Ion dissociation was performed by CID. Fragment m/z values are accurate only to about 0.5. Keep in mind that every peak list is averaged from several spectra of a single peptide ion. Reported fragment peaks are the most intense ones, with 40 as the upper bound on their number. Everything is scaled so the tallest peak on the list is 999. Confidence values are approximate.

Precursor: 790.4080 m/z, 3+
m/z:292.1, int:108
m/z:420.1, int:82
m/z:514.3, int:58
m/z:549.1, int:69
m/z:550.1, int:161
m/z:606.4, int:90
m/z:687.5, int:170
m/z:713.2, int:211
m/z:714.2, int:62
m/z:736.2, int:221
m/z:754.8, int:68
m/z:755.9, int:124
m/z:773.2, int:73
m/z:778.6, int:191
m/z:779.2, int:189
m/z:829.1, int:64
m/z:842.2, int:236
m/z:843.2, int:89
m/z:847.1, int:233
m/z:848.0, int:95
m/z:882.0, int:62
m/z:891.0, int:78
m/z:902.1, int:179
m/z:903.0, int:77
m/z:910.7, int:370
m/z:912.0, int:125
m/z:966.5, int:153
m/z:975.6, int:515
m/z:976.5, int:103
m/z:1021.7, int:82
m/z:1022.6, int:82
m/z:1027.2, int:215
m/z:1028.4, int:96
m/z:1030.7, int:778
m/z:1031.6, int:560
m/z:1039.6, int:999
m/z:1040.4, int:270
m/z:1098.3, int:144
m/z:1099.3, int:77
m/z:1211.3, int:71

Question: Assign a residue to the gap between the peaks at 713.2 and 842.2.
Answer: Gap: 129.0 | Match: glutamate (E) | Residue mass: 129.0

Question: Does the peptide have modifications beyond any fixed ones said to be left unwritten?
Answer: Nope.

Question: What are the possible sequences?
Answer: YKQEQTPLAVIAGKEYGSGSSR
ID confidence: 99%

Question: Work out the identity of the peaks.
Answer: b2 = 292.1; b3 = 420.1; y10(2+) = 514.3; b4 = 549.1; y6 = 550.1; y12(2+) = 606.4; y7 = 713.2; y7 M+1 = 714.2; y21(3+) = 736.2; b14-NH3(2+) or b14-H2O(2+) = 755.9; b15(2+) = 829.1; y8 = 842.2; y8 M+1 = 843.2; y17(2+) = 847.1; y18(2+) or b16(2+) = 910.7; y19-H2O(2+) = 966.5; y19(2+) = 975.6; y10 = 1027.2; y20(2+) = 1039.6; y11 = 1098.3; y11 M+1 = 1099.3; y12 = 1211.3

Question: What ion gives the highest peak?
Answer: Peak at m/z 1039.6, assigned y20(2+): the last 20 residues (QEQTPLAVIAGKEYGSGSSR), charge 2+.

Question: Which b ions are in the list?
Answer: b2, b3, b4 and b15.

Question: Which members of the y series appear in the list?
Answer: y6, y7, y8, y10, y11, y12, y17, y19, y20 and y21.